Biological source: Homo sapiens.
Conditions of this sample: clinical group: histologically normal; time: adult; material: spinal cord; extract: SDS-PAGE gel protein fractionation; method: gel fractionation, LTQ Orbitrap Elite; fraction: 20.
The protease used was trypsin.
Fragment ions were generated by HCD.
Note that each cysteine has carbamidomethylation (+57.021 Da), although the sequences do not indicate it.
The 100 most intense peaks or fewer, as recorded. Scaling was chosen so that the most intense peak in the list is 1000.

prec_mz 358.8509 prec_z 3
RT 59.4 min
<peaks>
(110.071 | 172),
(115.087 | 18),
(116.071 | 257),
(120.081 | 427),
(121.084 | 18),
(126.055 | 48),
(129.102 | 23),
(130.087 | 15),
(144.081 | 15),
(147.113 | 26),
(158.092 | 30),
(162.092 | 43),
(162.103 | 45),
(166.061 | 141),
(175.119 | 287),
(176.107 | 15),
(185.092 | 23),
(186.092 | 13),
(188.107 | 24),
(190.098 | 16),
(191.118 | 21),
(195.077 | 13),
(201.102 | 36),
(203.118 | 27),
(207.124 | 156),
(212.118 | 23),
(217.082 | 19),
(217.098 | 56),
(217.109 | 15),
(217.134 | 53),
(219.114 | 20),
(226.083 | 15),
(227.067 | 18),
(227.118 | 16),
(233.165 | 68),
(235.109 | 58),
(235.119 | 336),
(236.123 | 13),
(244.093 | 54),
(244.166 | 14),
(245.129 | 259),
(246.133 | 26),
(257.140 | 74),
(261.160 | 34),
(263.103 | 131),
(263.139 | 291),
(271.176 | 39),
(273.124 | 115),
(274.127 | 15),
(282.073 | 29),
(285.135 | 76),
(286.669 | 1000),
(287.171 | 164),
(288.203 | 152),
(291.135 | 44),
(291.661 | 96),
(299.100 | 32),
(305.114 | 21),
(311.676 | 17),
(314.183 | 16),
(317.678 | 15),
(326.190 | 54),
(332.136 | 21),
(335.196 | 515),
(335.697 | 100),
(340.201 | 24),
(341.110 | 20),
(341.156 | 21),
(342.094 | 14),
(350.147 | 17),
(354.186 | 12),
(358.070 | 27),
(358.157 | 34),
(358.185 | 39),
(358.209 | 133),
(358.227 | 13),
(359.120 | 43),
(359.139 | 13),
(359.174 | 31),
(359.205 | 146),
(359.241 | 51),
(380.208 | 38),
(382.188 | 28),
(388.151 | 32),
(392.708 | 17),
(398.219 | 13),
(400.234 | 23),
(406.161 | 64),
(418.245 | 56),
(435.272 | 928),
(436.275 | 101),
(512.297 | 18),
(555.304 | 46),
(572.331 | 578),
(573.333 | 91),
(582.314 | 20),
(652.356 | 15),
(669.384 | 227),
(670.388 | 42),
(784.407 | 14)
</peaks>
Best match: [+42.0106]-TFDPHFLR
Confidence in the match: 99%
Mods: acetylation on the N-terminus
Precursor mass error: +1.3 ppm
Intensity explained: 76%
Organism: Homo sapiens
Neutral mass: 1073.531 Da
Residues the ladder does not order: T1-F2
Peak identities: y1 = 175.119, y2 = 288.203, y3 = 435.272, y4 = 572.331, y4 2+ = 286.669, y5 = 669.384, y5 2+ = 335.196, y6 = 784.407, y6 2+ = 392.708, b2 = 291.135, b3 = 406.161, y1-NH3 = 158.092, y2-NH3 = 271.176, y3-NH3 = 418.245, y4-NH3 = 555.304, y5-NH3 = 652.356, b2-H2O = 273.124, b3-H2O = 388.151, a1 = 116.071, a2 = 263.139, int PH-CO = 207.124, int FL-CO = 233.165, int FD-CO = 235.109, int PH = 235.119, int HF-CO = 257.140, int FL = 261.160, int FD = 263.103, int HF = 285.135, int DPH = 350.147, int PHF = 382.188, int HFL = 398.219, imm(H) = 110.071, imm(F) = 120.081, imm(F) 13C = 121.084, int PH 13C = 236.123, b2-H2O 13C = 274.127, y4 2+ 13C = 287.171, y5 2+ 13C = 335.697, y3 13C = 436.275, y4 13C = 573.333, y5 13C = 670.388